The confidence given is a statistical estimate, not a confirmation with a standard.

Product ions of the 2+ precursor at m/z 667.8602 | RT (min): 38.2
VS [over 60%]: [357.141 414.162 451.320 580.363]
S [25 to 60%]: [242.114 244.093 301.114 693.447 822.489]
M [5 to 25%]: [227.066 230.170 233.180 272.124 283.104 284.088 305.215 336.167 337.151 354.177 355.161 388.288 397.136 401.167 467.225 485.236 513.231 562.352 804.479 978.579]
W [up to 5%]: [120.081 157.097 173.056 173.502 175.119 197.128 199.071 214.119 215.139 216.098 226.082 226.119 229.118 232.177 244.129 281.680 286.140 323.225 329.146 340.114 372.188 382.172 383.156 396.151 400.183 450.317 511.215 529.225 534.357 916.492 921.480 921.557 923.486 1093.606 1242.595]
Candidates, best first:
1) [+42.0106]-AQDGVELEK[+304.2071] [firm, 99%]
Formula: C51[13C]7H96N12[15N]2O21
Calculated monoisotopic mass: 1333.7050 Da
Bonds covered: 7 of 8
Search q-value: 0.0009
Precursor neutral mass: 1333.706 Da
Ion assignments:
m/z 157.097: GV internal
m/z 173.056: DG internal
m/z 214.119: a2
m/z 216.098: QD-CO internal
m/z 229.118: VE internal
m/z 242.114: b2
m/z 244.093: QD internal
m/z 272.124: DGV internal
m/z 286.140: GVE internal
m/z 301.114: QDG internal
m/z 305.215: cleaved tag
m/z 329.146: a3
m/z 340.114: b3-NH3
m/z 357.141: b3
m/z 396.151: b4-H2O
m/z 397.136: b4-NH3
m/z 400.183: QDGV internal
m/z 401.167: DGVE internal
m/z 414.162: b4
m/z 451.320: y1
m/z 485.236: a5
m/z 513.231: b5
m/z 562.352: y2-H2O
m/z 580.363: y2
m/z 693.447: y3
m/z 804.479: y4-H2O
m/z 822.489: y4
m/z 921.557: y5
m/z 978.579: y6
m/z 1093.606: y7

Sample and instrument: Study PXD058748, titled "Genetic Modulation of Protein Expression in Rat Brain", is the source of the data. Source organism: Rattus norvegicus. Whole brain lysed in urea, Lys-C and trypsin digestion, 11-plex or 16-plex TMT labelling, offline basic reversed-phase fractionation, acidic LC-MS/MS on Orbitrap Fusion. Conditions of this sample: material: whole brain. Digestion: trypsin. MS2 spectra: HCD, acquired on Orbitrap Fusion.